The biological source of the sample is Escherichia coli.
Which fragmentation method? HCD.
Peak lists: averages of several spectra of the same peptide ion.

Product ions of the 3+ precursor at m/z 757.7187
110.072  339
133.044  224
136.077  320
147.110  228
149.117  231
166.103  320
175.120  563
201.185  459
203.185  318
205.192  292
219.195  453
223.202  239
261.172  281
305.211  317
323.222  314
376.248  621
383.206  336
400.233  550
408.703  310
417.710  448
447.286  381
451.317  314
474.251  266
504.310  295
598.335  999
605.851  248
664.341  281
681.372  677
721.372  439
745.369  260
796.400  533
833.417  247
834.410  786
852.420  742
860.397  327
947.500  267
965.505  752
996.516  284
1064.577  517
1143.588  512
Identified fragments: 133.044 is C(cam) immonium, 175.120 is y1, 305.211 is intact tag, 376.248 is b1, 383.206 is y4-NH3, 400.233 is y4, 447.286 is b2, 504.310 is b3, 598.335 is y6, 664.341 is b4, 681.372 is y7-CH4SO, 745.369 is y7, 796.400 is y8-CH4SO, 834.410 is b6-H2O, 852.420 is b6, 860.397 is y8, 947.500 is b7-H2O, 965.505 is b7, 996.516 is y10-CH4SO, 1064.577 is b8, 1143.588 is y11-CH4SO
Match: [iTRAQ8plex]-AAGC[Carbamidomethyl]STLVFTVDM[Oxidation]PTPGAR [99%]
Molecular formula: C90[13C]7H159N26[15N]O31S2
Theoretical neutral mass: 2270.1342 Da
Species: Escherichia coli
Stretches of unproven order: S5-T6, F9-V11, P14-T15, P16-A18